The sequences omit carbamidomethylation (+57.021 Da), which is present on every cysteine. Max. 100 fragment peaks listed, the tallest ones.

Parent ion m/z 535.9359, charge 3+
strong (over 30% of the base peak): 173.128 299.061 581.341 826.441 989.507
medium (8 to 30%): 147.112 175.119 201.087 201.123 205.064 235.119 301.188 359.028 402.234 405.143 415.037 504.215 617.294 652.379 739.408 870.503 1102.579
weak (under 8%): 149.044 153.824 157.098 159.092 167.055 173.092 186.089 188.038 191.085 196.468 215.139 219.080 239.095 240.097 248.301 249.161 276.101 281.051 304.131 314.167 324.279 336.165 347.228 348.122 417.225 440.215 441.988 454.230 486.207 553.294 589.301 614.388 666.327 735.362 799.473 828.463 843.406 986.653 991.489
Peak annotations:
147.112  y1
157.098  b2
173.092  AE-CO internal
173.128  TV-CO internal
191.085  M(+15.99)A-CO internal
201.087  AE internal
201.123  TV internal
205.064  GM(+15.99) internal
219.080  M(+15.99)A internal
235.119  PH internal
276.101  GM(+15.99)A internal
304.131  b3
336.165  PHT internal
347.228  y3
348.122  M(+15.99)AE internal
405.143  GM(+15.99)AE internal
440.215  b5-CH4SO
486.207  b5-H2O
504.215  b5
553.294  b6-CH4SO
581.341  y5
589.301  a6
617.294  b6
652.379  y6
739.408  y7
826.441  y8
989.507  y9
1102.579  y10
First choice: VGM(+15.99)AEIYSSAPHTVK (0.99)
Molecular formula: C70H112N18O23S | Matched intensity: 68% | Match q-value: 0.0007 | Organism: Caenorhabditis elegans | Observed mass: 1604.786 Da | Order not shown by the fragments: V1-G2, A4-E5, P11-H12, T13-V14

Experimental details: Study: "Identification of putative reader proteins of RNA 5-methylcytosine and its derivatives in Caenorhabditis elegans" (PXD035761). The sample was obtained from Caenorhabditis elegans. Proteolysis: trypsin. Acquisition instrument: Q Exactive. These are deconvoluted peaks, so an ion of higher charge, the precursor included, can appear at its 1+ m/z.